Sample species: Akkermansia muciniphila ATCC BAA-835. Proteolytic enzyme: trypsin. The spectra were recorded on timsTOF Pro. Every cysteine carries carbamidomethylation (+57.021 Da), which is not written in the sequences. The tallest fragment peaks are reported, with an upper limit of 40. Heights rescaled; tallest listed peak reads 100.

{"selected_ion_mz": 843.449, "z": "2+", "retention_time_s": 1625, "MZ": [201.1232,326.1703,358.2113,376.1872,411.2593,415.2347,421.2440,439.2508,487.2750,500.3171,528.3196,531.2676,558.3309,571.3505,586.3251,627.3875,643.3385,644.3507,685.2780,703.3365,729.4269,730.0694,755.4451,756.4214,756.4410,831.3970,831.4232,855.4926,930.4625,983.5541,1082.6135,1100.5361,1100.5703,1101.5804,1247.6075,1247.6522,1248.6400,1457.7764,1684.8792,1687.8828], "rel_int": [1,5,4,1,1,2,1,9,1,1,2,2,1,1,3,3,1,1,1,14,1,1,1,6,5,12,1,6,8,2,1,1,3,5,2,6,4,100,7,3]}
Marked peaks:
376.1872,y4
703.3365,y7
831.3970,y8
930.4625,y9
1100.5703,y11
1247.6522,y12
1457.7764,y14
326.1703,b3
439.2508,b4
586.3251,b5
643.3385,b6
756.4214,b7
855.4926,b8
983.5541,b9
421.2440,b4-18
201.1232,a2
411.2593,a4
358.2113,int PIF
415.2347,int PIFG
627.3875,int PIFGLV
ID: DIPIFGLVQPMVDGGK (0.99)
Mods: none; Explained intensity: 81%; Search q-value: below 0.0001; From protein: NADH-quinone oxidoreductase subunit H (nuoH, B2ULY6); Residues: 107-122; Protein's organism: Akkermansia muciniphila; Observed mass: 1684.883 Da